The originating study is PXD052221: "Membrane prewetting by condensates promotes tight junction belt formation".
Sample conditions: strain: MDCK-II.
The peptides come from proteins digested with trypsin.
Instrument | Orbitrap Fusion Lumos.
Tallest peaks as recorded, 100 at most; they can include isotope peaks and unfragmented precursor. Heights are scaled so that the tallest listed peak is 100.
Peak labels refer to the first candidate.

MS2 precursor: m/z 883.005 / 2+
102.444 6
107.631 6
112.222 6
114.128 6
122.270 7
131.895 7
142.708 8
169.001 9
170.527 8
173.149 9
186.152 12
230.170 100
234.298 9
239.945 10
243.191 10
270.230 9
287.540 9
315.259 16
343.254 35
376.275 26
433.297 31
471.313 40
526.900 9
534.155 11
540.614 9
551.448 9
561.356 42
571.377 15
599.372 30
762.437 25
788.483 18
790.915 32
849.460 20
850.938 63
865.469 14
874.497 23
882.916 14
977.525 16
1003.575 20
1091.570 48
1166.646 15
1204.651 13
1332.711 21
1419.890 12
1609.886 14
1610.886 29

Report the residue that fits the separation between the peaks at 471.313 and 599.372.
A difference of 128.059 is observed; it matches glutamine (Q), residue mass 128.059.

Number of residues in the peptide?
Length: 11 residues.

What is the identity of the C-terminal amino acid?
Lysine [K].

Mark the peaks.
ion	m/z
y1 +K[+229.1629]	376.275
y2 +G	433.297
y3 +Q	561.356
y5 +NI	788.483
y7 +SQ	1003.575
y8 +Y	1166.646
b1 +[+229.1629]-L	343.254
b2 +Q	471.313
b3 +Q	599.372
b4 +Y	762.437
b5 +S	849.460
b6 +Q	977.525
b7 +N	1091.570
b8 +I	1204.651
b9 +Q	1332.711
a1	315.259
a3	571.377
precursor-NH3²⁺	874.497
intact tag	230.170

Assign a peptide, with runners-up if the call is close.
[+229.1629]-LQQYSQNIQGK[+229.1629] (prob. 99%)

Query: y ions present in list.
y1, y2, y3, y5, y7 and y8.

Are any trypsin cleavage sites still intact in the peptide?
No site was missed.